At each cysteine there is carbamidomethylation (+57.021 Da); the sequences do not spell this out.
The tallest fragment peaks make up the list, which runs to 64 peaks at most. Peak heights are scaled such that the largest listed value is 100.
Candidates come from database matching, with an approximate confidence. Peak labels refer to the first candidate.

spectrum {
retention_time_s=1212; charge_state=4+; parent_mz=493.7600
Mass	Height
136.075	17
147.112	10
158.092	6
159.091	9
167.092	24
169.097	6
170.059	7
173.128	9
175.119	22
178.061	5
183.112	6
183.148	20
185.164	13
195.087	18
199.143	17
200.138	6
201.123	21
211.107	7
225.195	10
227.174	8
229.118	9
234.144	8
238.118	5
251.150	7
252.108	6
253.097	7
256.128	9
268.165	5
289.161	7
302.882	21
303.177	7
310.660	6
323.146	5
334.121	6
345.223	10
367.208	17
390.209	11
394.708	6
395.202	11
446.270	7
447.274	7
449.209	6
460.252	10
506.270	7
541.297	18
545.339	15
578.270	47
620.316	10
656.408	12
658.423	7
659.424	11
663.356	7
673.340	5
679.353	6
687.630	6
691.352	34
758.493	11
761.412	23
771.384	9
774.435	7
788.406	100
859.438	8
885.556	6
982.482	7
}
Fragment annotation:
158.092 y1-NH3
175.119 y1
238.118 b2-H2O
252.108 int HGG
256.128 b2
268.165 int PIG
303.177 y3
310.660 b6^2
323.146 int HGGA
390.209 y4
394.708 y8^2
395.202 int SLGH
506.270 b4
578.270 y6
620.316 b6
663.356 a7
673.340 b7-H2O
691.352 b7
771.384 y8-NH3
788.406 y8
859.438 b9-H2O
982.482 y10
Top candidate: [Acetyl]-VNIHGGAVSLGHPIGMSGAR, 0.90
Elemental formula: C84H138N28O25S; Bond coverage: 10 of 19; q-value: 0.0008; Source protein: Acetyl-CoA acetyltransferase, mitochondrial (Acat1, Q8QZT1); Position in protein: 371-390; Organism: Mus musculus

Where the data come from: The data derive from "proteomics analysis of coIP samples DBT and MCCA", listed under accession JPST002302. The sample originates from Mus musculus. The sample: genotype: wild type; treatment: IgG control pull-down. Proteolysis was carried out with trypsin. Mass spectrometer: Q Exactive. Fragmentation method: HCD.